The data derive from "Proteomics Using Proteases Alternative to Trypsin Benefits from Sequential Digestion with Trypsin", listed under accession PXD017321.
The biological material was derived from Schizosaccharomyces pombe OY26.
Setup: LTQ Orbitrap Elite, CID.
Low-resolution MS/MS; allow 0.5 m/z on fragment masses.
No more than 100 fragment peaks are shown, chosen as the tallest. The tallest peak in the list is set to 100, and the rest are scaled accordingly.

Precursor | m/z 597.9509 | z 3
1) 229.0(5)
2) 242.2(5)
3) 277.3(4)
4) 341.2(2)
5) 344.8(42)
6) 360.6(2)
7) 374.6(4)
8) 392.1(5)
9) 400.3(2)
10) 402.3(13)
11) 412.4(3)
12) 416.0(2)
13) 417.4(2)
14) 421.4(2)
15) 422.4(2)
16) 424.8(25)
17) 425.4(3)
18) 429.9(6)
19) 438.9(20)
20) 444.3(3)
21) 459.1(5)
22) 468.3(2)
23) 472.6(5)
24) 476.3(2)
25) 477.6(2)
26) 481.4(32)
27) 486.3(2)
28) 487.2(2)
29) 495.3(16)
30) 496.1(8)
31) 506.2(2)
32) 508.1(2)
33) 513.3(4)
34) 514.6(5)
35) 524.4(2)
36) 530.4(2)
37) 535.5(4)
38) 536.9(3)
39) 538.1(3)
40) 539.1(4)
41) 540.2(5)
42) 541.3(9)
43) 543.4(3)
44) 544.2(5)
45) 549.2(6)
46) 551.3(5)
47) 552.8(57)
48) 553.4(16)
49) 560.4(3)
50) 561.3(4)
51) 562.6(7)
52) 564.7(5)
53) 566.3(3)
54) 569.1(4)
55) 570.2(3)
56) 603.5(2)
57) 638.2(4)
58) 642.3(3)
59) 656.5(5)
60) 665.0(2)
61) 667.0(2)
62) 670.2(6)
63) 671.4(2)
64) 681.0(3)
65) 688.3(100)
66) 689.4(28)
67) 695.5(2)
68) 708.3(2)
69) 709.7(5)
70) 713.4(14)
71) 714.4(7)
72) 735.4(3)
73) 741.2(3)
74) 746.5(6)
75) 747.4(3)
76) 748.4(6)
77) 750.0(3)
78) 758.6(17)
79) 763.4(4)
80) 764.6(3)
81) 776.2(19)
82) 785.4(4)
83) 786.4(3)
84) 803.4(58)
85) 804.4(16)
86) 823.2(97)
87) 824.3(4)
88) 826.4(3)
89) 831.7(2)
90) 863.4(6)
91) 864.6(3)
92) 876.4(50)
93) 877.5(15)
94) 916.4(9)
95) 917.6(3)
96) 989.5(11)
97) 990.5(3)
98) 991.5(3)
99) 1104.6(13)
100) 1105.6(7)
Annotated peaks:
476.3,y(4)
688.3,y(6)
344.8,y(6)++
803.4,y(7)
402.3,y(7)++
916.4,y(8)
776.2,y(13)++
242.2,b(2)
513.3,b(4)
642.3,b(5)
713.4,b(6)
876.4,b(7)
438.9,b(7)++
989.5,b(8)
1104.6,b(9)
552.8,b(9)++
758.6,b(13)++
823.2,b(14)++
495.3,b(8)++ or b(4)-H2O
689.4,y(6) 13C
714.4,b(6) 13C
804.4,y(7) 13C
877.5,b(7) 13C
990.5,b(8) 13C
1105.6,b(9) 13C
Peptide call: LQDREAYIDPDKAEE
P(correct): 0.99
Alternative assignments: none
PTMs: none | Elemental formula: C76H118N20O30 | Theoretical neutral mass: 1790.8323 Da | Intensity explained: 65% | Backbone bonds with an ion: 10 of 14 | From protein: Heat shock protein sti1 homolog (sti1, Q9USI5) | Taxon: Schizosaccharomyces pombe | Residues whose order the peaks leave open: L1-Q2, D3-R4, P10-D11, K12-A13